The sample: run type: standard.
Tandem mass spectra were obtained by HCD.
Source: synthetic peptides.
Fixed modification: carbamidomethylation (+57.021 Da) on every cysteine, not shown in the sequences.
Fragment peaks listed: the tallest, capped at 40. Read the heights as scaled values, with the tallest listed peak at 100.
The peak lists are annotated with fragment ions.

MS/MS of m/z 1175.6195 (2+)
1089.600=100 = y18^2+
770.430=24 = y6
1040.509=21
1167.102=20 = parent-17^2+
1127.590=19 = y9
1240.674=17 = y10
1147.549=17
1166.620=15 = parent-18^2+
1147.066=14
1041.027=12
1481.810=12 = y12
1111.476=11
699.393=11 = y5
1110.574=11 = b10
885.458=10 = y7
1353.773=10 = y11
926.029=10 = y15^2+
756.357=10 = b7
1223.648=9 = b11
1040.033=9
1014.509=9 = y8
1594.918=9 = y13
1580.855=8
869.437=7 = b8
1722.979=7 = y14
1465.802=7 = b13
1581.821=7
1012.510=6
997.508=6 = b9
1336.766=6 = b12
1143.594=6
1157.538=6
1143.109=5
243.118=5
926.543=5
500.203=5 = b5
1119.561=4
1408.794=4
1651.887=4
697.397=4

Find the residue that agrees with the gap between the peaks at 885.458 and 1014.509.
That is a gap of 129.051, so it matches glutamate (E) (residue mass 129.043).

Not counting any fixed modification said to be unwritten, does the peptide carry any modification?
No, there is none to report.

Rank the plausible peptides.
GDPTEKQLQIILEDAPLWQR - 0.99

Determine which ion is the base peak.
You are looking at y18^2+ at m/z 1089.600, which corresponds to the last 18 residues (PTEKQLQIILEDAPLWQR), charge 2+.

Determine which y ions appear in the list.
y5, y6, y7, y8, y9, y10, y11, y12, y13, y14, y15 and y18.

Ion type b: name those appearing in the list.
b5, b7, b8, b9, b10, b11, b12 and b13.

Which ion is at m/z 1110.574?
m/z 1110.574 represents b10, namely the first 10 residues (GDPTEKQLQI), charge 1+.